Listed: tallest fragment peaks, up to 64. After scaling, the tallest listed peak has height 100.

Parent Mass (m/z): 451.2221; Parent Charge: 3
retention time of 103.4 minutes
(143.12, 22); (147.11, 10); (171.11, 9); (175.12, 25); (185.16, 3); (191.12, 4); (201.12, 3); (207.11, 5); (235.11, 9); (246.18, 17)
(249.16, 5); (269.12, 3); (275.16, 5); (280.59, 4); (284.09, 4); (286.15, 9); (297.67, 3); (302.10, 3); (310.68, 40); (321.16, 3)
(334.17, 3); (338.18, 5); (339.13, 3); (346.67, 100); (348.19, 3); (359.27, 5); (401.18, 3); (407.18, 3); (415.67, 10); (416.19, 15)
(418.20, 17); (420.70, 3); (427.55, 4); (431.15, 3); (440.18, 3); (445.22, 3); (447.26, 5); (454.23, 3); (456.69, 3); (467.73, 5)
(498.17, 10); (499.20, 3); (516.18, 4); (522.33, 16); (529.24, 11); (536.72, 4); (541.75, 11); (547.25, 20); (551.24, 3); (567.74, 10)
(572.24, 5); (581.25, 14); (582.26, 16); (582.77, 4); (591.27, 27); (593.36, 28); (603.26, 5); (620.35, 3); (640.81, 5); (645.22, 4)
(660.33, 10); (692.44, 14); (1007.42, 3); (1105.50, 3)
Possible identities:
1. AVVLGVDIENER and a calcium ion in place of two protons (+37.947 Da), position not fixed by the fragments [90%]
Labelled peaks: 143.12 is a2+, 171.11 is b2+, 175.12 is y1+, 286.15 is y2-H2O+, 401.18 is y3-NH3+, 418.20 is y3+, 427.55 is y11+++, 445.22 is prec-H2O+++, 456.69 is y7++, 529.24 is y4-H2O+, 541.75 is y9++, 547.25 is y4+, 582.26 is y10-H2O++, 582.77 is y10-NH3++, 591.27 is y10++, 640.81 is y11++, 660.33 is y5+

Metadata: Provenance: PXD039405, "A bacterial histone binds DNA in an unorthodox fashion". The digest was prepared with trypsin. MS/MS fragmentation: HCD.